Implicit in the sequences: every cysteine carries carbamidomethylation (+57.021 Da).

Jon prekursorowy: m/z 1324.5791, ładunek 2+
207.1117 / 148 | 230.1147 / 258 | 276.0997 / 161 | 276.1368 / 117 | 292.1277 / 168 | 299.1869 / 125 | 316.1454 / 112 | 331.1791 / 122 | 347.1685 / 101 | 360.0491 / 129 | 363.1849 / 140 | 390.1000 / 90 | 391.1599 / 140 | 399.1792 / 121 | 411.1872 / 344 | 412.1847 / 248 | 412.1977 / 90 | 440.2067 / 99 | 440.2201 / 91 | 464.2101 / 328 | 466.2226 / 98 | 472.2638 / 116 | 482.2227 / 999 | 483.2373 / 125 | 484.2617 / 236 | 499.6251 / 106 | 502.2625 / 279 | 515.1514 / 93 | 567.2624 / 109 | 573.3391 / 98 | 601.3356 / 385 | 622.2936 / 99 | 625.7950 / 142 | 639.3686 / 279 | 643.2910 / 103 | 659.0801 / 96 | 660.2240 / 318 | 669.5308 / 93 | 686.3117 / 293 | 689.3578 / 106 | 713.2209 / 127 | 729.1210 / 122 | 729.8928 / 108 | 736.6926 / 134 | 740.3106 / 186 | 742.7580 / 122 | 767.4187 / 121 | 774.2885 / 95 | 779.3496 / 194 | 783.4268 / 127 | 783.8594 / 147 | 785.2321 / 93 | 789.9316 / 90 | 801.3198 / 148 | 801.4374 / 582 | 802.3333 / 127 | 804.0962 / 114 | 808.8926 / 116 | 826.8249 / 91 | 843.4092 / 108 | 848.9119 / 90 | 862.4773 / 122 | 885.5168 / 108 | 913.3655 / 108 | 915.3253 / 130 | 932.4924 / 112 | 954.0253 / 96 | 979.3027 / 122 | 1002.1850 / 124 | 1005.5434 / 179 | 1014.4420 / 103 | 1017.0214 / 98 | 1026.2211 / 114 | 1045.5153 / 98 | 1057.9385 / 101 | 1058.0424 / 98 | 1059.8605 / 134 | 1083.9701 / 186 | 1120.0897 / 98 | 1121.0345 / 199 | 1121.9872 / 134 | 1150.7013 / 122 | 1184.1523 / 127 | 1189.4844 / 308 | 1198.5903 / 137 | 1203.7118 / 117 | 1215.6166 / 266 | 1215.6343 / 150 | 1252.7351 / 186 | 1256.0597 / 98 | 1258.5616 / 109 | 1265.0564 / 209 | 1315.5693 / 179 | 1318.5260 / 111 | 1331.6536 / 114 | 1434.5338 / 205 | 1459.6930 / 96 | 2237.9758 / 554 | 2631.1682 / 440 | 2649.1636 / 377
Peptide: QYPIVSIEDGLDESDWDGFAYQT (secure)
Modifications: none | Error: -6.3 ppm | Explained intensity: 37% | Bonds covered: 11 of 22 | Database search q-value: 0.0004 | From protein: Enolase (eno, P0A6Q1) | Location: 283-305 | Cleavage: one end was not made by the enzyme | Residues the ladder does not order: Q1-Y2, P3-I4, S6-I7, E8-D9, G10-L11, S14-D17, G18-F19, Y21-T23
What each peak is:
y4 482.2227
b7 801.4374
b20 2237.9758
b5 601.3356
y3 411.1872
y4-H2O 464.2101
y10 1189.4844
y6 686.3117
b4 502.2625
int. PIVSIE 639.3686
y2-H2O 230.1147
b4-H2O 484.2617
p-H2O 2+ 1315.5693
b2 292.1277
b11 1215.6343
int. DGFA 391.1599
b11-NH3 1198.5903
b7-H2O 783.4268
y11 1318.5260
a5 573.3391
b9 1045.5153
b13 1459.6930

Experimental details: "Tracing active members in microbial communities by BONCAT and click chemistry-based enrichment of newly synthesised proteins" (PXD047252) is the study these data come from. The study covers Saccharomyces cerevisiae and Escherichia coli str. K-12 substr. W3110. The sample was digested using trypsin. Measurements were performed with Bruker Daltonics timsTOF series as the instrument.